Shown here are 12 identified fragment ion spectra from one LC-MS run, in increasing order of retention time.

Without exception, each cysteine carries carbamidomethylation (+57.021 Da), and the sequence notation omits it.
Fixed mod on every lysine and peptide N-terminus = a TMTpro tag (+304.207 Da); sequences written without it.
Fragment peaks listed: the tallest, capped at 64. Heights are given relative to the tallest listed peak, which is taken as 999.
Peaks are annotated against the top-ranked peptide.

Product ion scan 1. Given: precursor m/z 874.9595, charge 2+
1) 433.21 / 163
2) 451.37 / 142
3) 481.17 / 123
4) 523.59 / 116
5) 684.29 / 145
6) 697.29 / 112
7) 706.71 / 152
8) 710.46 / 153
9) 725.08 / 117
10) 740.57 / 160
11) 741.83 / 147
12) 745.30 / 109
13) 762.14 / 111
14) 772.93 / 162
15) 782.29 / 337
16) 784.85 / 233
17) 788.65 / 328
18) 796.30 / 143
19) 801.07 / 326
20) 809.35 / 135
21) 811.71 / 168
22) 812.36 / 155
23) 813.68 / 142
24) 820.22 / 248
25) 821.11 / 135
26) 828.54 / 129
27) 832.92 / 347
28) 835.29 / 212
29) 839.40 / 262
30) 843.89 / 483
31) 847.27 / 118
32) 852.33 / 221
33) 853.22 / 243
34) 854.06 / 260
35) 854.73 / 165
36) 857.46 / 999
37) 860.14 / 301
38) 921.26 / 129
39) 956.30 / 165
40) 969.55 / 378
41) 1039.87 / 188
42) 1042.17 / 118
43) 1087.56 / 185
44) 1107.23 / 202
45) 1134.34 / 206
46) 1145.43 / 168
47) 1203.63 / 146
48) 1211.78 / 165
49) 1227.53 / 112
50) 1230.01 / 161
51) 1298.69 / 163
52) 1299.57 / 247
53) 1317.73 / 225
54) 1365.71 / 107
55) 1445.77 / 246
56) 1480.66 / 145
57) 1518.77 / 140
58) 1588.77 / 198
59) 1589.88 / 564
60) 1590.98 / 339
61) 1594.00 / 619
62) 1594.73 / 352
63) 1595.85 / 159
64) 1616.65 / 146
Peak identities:
451.37,y1
433.21,b1
710.46,b3
839.40,b4
1227.53,b7
1298.69,b8
1299.57,y8-17
Leading candidate: QNYEEMQAK (90%)
Error: -0.9 ppm
Protein's organism: Homo sapiens
Measured neutral mass: 1747.904 Da
Order not shown by the fragments: N2-Y3, E5-Q7

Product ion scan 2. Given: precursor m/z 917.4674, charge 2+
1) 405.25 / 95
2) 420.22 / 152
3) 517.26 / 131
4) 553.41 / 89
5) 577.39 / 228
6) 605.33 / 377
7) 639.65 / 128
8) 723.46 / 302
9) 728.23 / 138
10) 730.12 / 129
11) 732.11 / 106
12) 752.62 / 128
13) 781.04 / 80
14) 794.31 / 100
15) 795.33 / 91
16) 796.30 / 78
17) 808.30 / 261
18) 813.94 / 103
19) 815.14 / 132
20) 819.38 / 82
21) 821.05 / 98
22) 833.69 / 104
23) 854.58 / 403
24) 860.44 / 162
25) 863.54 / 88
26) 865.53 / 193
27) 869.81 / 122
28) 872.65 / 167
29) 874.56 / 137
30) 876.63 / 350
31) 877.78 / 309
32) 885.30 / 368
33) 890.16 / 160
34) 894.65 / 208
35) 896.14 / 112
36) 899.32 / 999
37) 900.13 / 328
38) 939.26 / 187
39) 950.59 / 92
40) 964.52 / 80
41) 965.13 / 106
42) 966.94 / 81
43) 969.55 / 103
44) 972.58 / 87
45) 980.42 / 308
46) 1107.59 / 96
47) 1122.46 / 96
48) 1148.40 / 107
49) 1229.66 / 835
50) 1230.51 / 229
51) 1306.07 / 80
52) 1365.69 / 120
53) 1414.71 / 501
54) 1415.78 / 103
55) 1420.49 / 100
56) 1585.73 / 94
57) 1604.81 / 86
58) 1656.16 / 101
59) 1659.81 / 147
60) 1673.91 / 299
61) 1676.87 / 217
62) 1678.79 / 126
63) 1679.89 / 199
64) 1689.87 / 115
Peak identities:
723.46,y5
854.58,y6
969.55,y7
1229.66,y9
1414.71,y11
420.22,b1
605.33,b3
865.53,b5
980.42,b6
1365.69,b11-18
577.39,a3
1230.51,y9 iso1
1415.78,y11 iso1
Leading candidate: DGQPYDMGGSAK (90%)
Error: -1.2 ppm
Protein's organism: Homo sapiens
Measured neutral mass: 1832.920 Da
Order not shown by the fragments: G2-Q3, P4-Y5, G8-K12

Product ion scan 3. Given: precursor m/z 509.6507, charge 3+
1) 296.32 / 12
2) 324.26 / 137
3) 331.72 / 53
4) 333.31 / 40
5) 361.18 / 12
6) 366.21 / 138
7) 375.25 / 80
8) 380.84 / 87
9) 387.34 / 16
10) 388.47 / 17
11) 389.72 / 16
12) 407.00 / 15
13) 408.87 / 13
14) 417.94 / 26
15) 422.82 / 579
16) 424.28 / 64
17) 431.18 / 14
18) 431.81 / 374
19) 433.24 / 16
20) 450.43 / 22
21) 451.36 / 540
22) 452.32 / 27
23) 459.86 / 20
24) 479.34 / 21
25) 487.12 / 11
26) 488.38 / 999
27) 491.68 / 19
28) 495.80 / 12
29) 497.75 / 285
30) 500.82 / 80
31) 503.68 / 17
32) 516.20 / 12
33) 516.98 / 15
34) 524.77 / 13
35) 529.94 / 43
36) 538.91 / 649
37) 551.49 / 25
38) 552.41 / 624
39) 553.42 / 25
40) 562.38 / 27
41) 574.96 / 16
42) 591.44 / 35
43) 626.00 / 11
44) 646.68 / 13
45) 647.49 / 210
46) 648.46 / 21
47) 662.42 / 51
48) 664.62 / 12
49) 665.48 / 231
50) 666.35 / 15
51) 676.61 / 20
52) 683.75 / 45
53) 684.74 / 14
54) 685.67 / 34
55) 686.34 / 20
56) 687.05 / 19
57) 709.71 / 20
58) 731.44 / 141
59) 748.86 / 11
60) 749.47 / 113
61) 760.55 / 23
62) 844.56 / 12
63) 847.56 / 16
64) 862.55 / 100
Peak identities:
451.36,y1
552.41,y2
665.48,y3
333.31,y3^2
591.44,b3
662.42,b4
331.72,b4^2
749.47,b5
375.25,b5^2
862.55,b6
431.81,b6^2
488.38,b7^2
538.91,b8^2
647.49,y3-18
760.55,y4-18
380.84,y4-18^2
424.28,y5-18^2
731.44,b5-18
366.21,b5-18^2
422.82,b6-18^2
479.34,b7-18^2
529.94,b8-18^2
452.32,y1 iso1
553.42,y2 iso1
666.35,y3 iso1
Leading candidate: SQAASILTK (99%)
Error: -1.5 ppm
Protein's organism: Homo sapiens
Measured neutral mass: 1525.930 Da
Order not shown by the fragments: S1-A3

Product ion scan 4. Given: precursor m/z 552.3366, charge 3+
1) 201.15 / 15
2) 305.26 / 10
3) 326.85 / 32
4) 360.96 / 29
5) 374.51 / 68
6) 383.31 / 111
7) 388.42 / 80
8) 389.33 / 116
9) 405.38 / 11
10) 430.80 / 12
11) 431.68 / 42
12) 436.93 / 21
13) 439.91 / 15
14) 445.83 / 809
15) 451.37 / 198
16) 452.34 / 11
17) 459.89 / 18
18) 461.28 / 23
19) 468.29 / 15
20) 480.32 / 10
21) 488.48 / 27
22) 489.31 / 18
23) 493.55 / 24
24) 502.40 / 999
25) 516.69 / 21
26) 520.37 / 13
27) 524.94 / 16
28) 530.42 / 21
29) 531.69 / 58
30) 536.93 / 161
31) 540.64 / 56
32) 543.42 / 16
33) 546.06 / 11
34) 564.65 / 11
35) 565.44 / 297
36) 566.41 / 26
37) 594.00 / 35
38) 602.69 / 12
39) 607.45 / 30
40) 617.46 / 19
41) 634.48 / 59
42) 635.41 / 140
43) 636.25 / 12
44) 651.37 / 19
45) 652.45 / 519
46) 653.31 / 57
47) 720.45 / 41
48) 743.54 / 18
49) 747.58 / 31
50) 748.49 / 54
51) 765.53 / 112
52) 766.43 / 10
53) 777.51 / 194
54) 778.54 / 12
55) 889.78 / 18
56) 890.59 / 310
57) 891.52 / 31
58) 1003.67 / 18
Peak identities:
451.37,y1
565.44,y2
652.45,y3
326.85,y3^2
765.53,y4
383.31,y4^2
607.45,b3
720.45,b4
777.51,b5
389.33,b5^2
890.59,b6
445.83,b6^2
1003.67,b7
502.40,b7^2
634.48,y3-18
635.41,y3-17
747.58,y4-18
748.49,y4-17
461.28,b2-18
436.93,b6-18^2
493.55,b7-18^2
536.93,b8-18^2
594.00,b9-18^2
452.34,y1 iso1
566.41,y2 iso1
636.25,y3-17 iso1
653.31,y3 iso1
766.43,y4 iso1
778.54,b5 iso1
891.52,b6 iso1
Leading candidate: SSQLGIISNK (99%)
Error: -1.9 ppm
Protein's organism: Homo sapiens
Measured neutral mass: 1653.988 Da
Order not shown by the fragments: S1-Q3

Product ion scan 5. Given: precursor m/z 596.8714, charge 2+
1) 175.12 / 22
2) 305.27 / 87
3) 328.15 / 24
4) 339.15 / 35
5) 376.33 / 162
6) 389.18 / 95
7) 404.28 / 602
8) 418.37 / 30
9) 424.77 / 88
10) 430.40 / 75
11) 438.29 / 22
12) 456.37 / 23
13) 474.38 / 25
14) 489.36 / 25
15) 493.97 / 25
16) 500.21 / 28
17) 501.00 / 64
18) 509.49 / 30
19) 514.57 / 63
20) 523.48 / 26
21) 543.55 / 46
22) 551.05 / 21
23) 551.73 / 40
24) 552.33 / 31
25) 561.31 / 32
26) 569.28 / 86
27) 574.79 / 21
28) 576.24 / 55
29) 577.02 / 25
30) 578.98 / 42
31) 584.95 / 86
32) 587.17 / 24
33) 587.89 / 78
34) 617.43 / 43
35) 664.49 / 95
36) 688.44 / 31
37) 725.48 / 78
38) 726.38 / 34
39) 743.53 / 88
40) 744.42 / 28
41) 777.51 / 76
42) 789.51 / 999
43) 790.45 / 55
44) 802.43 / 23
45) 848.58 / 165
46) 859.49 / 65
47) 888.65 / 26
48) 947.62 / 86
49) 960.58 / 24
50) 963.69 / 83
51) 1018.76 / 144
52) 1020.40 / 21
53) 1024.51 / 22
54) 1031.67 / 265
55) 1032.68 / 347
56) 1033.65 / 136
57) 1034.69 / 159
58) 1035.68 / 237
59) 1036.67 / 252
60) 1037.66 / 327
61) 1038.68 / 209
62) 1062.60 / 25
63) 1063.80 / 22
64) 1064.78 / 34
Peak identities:
175.12,y1
789.51,y7
404.28,b1
664.49,b3
777.51,b4
848.58,b5
947.62,b6
1018.76,b7
328.15,y3-17
376.33,a1
587.89,prec-18^2
790.45,y7 iso1
Leading candidate: VPYLAVAR (99%)
Error: -1.5 ppm
Protein's organism: Homo sapiens
Measured neutral mass: 1191.728 Da
Order not shown by the fragments: P2-Y3

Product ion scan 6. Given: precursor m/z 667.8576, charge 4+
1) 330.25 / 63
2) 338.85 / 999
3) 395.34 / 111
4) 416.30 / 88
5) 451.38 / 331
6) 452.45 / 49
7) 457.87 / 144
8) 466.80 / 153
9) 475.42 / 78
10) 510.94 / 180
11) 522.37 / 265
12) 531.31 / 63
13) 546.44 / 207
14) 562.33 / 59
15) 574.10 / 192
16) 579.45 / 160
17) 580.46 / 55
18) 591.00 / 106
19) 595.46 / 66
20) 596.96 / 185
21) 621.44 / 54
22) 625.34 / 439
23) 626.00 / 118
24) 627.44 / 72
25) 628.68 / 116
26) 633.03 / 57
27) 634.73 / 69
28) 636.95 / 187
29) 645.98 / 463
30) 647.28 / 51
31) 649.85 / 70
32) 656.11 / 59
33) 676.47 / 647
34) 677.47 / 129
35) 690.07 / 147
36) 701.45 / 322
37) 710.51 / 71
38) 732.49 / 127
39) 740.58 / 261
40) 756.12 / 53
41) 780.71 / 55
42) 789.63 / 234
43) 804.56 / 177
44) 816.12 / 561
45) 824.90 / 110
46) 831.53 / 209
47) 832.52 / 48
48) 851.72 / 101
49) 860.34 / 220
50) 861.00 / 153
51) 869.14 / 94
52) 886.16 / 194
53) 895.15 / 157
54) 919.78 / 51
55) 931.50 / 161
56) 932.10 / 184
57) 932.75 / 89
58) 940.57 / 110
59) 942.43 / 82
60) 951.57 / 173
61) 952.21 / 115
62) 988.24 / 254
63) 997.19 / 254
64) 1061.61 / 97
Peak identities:
451.38,y1
579.45,y2
676.47,y3
338.85,y3^2
395.34,y4^2
475.42,y5^2
510.94,y6^2
596.96,y8^2
625.34,y9^2
690.07,y10^2
740.58,y11^2
804.56,y12^2
869.14,y13^2
919.78,y14^2
546.44,b2
732.49,b4
831.53,b5
1061.61,b7
645.98,b9^2
710.51,b10^2
824.90,b13^2
940.57,b15^2
997.19,b16^2
562.33,y2-17
636.95,b9-18^2
701.45,b10-18^2
816.12,b13-18^2
851.72,b14-18^2
988.24,b16-18^2
789.63,y4 or b12^2
931.50,b15-18^2 or y5-18
452.45,y1 iso1
580.46,y2 iso1
677.47,y3 iso1
832.52,b5 iso1
Leading candidate: QLGEVTEQTEGTAACIPQK (99%)
Error: -0.8 ppm
Protein's organism: Homo sapiens
Measured neutral mass: 2667.401 Da
Order not shown by the fragments: Q1-L2, G3-E4, T12-A13

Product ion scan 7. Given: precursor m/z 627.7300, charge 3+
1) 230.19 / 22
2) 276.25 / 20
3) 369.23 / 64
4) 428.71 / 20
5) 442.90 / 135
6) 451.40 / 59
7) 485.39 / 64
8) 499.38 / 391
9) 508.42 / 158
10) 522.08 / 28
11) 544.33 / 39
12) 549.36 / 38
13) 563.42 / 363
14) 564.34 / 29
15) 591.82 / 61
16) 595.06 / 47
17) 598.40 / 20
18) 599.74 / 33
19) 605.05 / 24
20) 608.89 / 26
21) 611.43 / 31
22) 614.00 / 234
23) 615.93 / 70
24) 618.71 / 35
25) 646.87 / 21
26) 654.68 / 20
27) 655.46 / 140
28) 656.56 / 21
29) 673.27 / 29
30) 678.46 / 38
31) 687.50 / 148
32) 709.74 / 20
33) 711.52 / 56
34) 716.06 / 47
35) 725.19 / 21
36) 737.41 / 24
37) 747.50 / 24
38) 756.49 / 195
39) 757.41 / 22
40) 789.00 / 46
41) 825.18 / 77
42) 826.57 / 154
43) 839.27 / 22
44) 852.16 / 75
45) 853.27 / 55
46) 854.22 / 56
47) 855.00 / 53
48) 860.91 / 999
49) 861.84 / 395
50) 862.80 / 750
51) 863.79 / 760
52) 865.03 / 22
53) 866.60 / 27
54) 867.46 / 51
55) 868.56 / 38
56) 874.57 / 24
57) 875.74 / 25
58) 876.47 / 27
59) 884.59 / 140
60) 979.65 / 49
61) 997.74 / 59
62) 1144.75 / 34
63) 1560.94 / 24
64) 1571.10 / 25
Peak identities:
451.40,y1
508.42,y2
655.46,y3
756.49,y4
1144.75,y7
563.42,b4^2
614.00,b5^2
687.50,b6^2
716.06,b7^2
605.05,b5-18^2
678.46,b6-18^2
442.90,y5^2 or b2^2
499.38,y6^2 or b3^2
884.59,y5 or b2
656.56,y3 iso1
757.41,y4 iso1
Leading candidate: KFIQTFGK (99%)
Error: -1.3 ppm
Protein's organism: Homo sapiens
Measured neutral mass: 1880.168 Da
Order not shown by the fragments: F2-Q4

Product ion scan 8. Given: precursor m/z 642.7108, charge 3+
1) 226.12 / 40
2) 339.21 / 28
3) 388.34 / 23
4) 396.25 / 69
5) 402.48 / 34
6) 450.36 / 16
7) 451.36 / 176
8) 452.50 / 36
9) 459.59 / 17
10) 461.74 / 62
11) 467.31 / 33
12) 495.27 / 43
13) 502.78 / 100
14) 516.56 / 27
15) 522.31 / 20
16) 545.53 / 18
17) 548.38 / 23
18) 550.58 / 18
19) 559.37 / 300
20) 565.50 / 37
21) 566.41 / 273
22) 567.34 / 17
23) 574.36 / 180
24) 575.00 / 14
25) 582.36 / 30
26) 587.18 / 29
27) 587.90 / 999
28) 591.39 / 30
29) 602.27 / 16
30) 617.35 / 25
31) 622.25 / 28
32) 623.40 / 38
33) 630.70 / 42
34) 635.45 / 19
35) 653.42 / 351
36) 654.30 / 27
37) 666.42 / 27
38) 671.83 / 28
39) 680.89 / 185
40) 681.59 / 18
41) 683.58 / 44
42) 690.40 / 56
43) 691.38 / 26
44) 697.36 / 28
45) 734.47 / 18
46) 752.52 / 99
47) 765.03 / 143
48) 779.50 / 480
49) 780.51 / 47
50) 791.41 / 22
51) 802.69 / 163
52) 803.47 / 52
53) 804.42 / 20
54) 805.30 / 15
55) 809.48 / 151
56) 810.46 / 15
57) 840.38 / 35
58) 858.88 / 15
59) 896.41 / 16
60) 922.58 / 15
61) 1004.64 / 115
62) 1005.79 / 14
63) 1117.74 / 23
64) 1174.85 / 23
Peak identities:
451.36,y1
566.41,y2
653.42,y3
752.52,y4
809.48,y5
922.58,y6
461.74,y6^2
574.36,y8^2
666.42,b3
779.50,b4
1004.64,b6
502.78,b6^2
1117.74,b7
559.37,b7^2
1174.85,b8
587.90,b8^2
680.89,b10^2
548.38,y2-18
791.41,y5-18
565.50,y8-18^2
452.50,y1 iso1
567.34,y2 iso1
654.30,y3 iso1
780.51,b4 iso1
810.46,y5 iso1
1005.79,b6 iso1
Leading candidate: FVDIPQLGVSDK (99%)
Error: -0.7 ppm
Protein's organism: Homo sapiens
Measured neutral mass: 1925.111 Da
Order not shown by the fragments: F1-D3, P5-Q6

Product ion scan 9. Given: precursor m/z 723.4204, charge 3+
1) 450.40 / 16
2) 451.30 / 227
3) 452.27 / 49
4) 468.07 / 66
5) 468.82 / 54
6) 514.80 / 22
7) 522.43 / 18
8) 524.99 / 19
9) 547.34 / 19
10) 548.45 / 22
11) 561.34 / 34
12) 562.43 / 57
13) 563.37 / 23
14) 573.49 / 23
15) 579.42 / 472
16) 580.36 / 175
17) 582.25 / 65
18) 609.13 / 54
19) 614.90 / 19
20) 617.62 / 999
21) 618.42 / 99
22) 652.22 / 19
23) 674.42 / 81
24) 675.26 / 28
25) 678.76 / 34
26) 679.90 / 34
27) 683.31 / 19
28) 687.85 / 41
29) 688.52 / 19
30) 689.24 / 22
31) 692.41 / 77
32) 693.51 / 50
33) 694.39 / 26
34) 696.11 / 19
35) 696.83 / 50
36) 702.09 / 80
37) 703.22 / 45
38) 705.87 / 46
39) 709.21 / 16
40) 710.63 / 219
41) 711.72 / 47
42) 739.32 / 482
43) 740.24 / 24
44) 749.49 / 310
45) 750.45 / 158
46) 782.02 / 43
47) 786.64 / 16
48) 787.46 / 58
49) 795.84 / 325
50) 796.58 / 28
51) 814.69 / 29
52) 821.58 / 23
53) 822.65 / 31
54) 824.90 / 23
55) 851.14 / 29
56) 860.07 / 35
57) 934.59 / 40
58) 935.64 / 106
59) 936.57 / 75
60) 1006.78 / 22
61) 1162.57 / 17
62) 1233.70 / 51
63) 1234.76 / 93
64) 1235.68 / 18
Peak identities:
451.30,y1
579.42,y2
692.41,y3
749.49,y4
935.64,y5
1234.76,y8
821.58,b5
934.59,b6
1233.70,b9
710.63,b10^2
739.32,b11^2
795.84,b12^2
617.62,b9^2 or y8^2
674.42,b4 or y9^2
452.27,y1 iso1
580.36,y2 iso1
750.45,y4 iso1
936.57,y5 iso1
1235.68,y8 iso1
Leading candidate: AAVQFLNNAWGIQK (99%)
Error: -0.2 ppm
Protein's organism: Homo sapiens
Measured neutral mass: 2167.239 Da
Order not shown by the fragments: A1-F5, N7-A9

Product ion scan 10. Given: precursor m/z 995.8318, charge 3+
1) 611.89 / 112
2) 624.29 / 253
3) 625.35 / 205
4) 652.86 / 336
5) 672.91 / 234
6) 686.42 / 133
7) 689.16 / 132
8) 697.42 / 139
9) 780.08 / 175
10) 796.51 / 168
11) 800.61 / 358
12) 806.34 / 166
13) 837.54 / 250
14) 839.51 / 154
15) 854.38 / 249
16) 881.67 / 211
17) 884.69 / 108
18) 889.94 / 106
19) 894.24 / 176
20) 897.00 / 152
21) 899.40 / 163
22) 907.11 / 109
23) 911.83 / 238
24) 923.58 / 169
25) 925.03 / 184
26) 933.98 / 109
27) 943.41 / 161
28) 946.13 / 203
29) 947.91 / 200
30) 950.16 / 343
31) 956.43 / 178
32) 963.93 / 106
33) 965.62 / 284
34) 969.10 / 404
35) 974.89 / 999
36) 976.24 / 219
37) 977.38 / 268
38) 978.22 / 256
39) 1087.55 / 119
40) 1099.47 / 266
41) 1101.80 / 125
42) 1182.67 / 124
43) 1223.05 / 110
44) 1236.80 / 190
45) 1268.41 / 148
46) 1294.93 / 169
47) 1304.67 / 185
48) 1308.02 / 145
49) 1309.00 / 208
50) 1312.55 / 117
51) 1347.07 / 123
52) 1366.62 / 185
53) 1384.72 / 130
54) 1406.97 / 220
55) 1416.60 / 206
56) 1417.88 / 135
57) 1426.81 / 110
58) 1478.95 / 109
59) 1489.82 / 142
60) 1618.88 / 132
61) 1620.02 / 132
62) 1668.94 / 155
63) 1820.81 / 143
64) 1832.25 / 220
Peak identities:
796.51,y4
956.43,y5
1312.55,y19^2
624.29,b3
1304.67,b9
652.86,b9^2
1268.41,b19^2
800.61,b12-18^2
806.34,y10^2 or a5
Leading candidate: GFDPLLVEEALEM(+15.99)HQCSEEK (90%)
Error: -0.7 ppm
Protein's organism: Homo sapiens
Measured neutral mass: 2984.474 Da
Order not shown by the fragments: F2-D3, P4-E9, A10-Q15, S17-E19

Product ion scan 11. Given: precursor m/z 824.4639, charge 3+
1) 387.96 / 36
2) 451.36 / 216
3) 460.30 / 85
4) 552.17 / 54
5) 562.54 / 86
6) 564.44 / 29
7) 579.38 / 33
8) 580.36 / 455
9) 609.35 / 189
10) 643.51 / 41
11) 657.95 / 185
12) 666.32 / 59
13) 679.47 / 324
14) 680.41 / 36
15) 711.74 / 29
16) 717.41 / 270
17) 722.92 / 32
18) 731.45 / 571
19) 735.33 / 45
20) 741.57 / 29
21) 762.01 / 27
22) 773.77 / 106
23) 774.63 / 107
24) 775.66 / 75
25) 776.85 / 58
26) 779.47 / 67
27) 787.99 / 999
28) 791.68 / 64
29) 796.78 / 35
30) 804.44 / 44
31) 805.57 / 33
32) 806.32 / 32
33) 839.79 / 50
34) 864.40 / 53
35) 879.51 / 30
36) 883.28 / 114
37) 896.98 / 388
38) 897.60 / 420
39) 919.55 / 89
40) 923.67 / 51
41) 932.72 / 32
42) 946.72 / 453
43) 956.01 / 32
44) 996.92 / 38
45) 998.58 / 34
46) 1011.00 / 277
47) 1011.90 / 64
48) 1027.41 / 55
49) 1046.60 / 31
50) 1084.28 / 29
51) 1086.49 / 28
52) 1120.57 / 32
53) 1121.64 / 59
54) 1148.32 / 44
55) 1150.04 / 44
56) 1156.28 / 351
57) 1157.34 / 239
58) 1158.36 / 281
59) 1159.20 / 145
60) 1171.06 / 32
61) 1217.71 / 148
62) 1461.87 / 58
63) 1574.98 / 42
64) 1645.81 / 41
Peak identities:
451.36,y1
580.36,y2
679.47,y3
897.60,y5
579.38,y7^2
919.55,b5
460.30,b5^2
1217.71,b8
609.35,b8^2
657.95,b9^2
1461.87,b10
731.45,b10^2
1574.98,b11
787.99,b11^2
1645.81,b12
896.98,b13^2
946.72,b14^2
1011.00,b15^2
879.51,y5-18
643.51,b3-18
998.58,b6-18
680.41,y3 iso1
Leading candidate: LSREEPSNPFLAFVEK (99%)
Error: -0.7 ppm
Protein's organism: Homo sapiens
Measured neutral mass: 2470.370 Da
Order not shown by the fragments: L1-E5, P6-N8

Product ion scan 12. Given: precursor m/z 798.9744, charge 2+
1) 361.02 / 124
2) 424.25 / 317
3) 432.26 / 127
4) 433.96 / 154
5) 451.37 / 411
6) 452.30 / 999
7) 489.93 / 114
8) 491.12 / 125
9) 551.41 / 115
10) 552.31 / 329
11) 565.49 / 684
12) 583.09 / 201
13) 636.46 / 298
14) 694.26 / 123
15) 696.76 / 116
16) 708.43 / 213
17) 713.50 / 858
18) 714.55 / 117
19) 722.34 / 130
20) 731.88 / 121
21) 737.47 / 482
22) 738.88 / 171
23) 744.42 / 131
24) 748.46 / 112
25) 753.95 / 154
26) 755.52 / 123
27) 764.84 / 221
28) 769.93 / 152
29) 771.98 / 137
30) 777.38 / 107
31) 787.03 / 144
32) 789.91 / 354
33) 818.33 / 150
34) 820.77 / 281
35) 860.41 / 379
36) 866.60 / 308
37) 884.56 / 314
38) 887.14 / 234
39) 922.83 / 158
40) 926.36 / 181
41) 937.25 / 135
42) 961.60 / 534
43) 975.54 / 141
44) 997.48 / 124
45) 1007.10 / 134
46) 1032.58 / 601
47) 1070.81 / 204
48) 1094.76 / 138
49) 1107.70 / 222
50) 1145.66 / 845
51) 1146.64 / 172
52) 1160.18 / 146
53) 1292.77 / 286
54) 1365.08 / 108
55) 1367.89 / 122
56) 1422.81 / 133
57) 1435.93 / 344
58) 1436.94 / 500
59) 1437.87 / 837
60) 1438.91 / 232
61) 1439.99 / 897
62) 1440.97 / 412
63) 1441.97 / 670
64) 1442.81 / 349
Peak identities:
432.26,y4
713.50,y7
860.41,y8
961.60,y9
1032.58,y10
1145.66,y11
452.30,b1
565.49,b2
636.46,b3
737.47,b4
884.56,b5
1094.76,b7
1422.81,b11
866.60,b5-18
424.25,a1
789.91,prec-18^2
714.55,y7 iso1
1146.64,y11 iso1
Leading candidate: FLATFPLAAVSR (99%)
Error: -1.1 ppm
Protein's organism: Homo sapiens
Measured neutral mass: 1595.934 Da
Order not shown by the fragments: P6-L7, A9-S11

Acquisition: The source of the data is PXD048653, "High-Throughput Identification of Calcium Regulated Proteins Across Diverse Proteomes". The sample was obtained from Homo sapiens. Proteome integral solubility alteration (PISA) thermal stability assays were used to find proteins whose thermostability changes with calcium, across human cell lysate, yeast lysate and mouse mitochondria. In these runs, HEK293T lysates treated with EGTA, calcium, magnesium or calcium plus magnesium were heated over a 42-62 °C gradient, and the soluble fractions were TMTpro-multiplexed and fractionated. The proteins had been digested by trypsin. MS/MS on Orbitrap Eclipse, fragmentation by CID. Fragment masses are of low resolution, good to about 0.5 m/z.